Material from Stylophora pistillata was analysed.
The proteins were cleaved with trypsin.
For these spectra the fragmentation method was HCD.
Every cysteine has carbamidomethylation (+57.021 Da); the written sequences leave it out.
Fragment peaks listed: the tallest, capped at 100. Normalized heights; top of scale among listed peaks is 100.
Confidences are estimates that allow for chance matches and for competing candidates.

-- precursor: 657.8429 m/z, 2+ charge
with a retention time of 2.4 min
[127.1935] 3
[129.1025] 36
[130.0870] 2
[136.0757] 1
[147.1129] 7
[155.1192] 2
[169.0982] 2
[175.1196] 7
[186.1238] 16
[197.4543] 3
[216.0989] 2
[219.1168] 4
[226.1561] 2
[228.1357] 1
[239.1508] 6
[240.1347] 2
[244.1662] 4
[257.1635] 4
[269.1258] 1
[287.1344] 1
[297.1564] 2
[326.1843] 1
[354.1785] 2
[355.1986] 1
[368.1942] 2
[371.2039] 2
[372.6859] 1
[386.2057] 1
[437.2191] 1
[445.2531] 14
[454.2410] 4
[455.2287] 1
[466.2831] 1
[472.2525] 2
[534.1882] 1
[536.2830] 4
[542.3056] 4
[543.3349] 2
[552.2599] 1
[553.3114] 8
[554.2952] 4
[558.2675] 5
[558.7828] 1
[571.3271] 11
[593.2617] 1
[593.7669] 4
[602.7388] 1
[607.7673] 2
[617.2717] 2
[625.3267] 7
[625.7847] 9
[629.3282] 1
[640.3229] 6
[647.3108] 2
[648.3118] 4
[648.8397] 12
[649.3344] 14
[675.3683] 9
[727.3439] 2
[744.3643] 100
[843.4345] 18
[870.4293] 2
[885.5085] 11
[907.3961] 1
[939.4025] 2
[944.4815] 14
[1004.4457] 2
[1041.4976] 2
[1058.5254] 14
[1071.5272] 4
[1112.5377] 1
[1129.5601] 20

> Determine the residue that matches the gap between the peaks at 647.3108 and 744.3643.
Gap 97.0535: proline (P), residue mass 97.0528.

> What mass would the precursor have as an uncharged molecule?
It is 1313.671 Da, since (m/z − 1.00728) × 2 gives that value.

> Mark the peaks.
175.1196 = y_1, 445.2531 = y_4, 647.3108 = y_6, 744.3643 = y_7, 372.6859 = y_7++, 843.4345 = y_8, 944.4815 = y_9, 1058.5254 = y_10, 1129.5601 = y_11, 629.3282 = y_12++, 186.1238 = b_2, 257.1635 = b_3, 371.2039 = b_4, 472.2525 = b_5, 870.4293 = b_9, 727.3439 = y_7-NH3, 1041.4976 = y_10-NH3, 1112.5377 = y_11-NH3, 169.0982 = b_2-NH3, 239.1508 = b_3-H2O, 240.1347 = b_3-NH3, 354.1785 = b_4-NH3, 454.2410 = b_5-H2O, 455.2287 = b_5-NH3, 553.3114 = b_6-H2O, 554.2952 = b_6-NH3, 648.8397 = prec-H2O++, 649.3344 = prec-NH3++, 216.0989 = int. NT, 269.1258 = int. ANT-H2O, 287.1344 = int. ANT, 386.2057 = int. ANTV

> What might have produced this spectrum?
GKANTVPSDAQAR
Estimated confidence: 99%
Close rivals: n/a

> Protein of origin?
Single-stranded DNA-binding protein 3 (Ssbp3, A0A2B4SSU9), residues 5 to 17.